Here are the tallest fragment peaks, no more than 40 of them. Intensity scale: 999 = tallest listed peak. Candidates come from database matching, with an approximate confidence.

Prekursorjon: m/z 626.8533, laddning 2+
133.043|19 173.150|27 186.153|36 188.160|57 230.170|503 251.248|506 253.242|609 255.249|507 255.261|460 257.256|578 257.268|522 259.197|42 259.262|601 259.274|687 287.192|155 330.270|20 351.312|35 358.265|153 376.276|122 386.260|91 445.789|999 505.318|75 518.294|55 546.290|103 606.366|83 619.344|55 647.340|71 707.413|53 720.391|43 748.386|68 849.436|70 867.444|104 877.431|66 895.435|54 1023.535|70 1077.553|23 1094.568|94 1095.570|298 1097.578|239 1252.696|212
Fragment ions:
* 376.276 = y1 +K[TMT6plex]
* 505.318 = y2 +E
* 606.366 = y3 +T
* 707.413 = y4 +T
* 867.444 = y5 +C[Carbamidomethyl]
* 287.192 = b1 +[TMT6plex]-G
* 386.260 = b2 +V
* 546.290 = b3 +C[Carbamidomethyl]
* 647.340 = b4 +T
* 748.386 = b5 +T
* 877.431 = b6 +E
* 849.436 = y5-H2O
* 259.197 = a1
* 358.265 = a2
* 518.294 = a3
* 619.344 = a4
* 720.391 = a5
* 1252.696 = p
* 133.043 = immonium C(cam)
* 230.170 = intact tag
Peptide: [TMT6plex]-GVC[Carbamidomethyl]TTEK[TMT6plex] (confidence 99%)
Theoretical neutral mass: 1251.6899 Da | Error: +1.7 ppm | Protein: Golgi phosphoprotein 3 (MGAL_10B050106, A0A8B6F603) | Position in protein: 173-179 | Taxon: Mytilus galloprovincialis | Measured neutral mass: 1251.692 Da

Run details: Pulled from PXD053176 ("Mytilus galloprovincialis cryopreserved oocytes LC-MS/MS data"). Sample organism: Mytilus galloprovincialis. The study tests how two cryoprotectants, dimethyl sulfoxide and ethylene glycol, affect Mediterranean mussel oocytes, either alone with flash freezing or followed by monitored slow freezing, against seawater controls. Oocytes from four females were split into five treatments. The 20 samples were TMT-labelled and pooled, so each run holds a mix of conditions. The sample: material: oocytes; multiplexed conditions: seawater control, DMSO 1.5 M, ethylene glycol 1.5 M, each cryoprotectant with flash freezing or monitored slow freezing; fraction: 4. The digest was prepared with trypsin. Note that the instrument was LTQ Orbitrap Elite.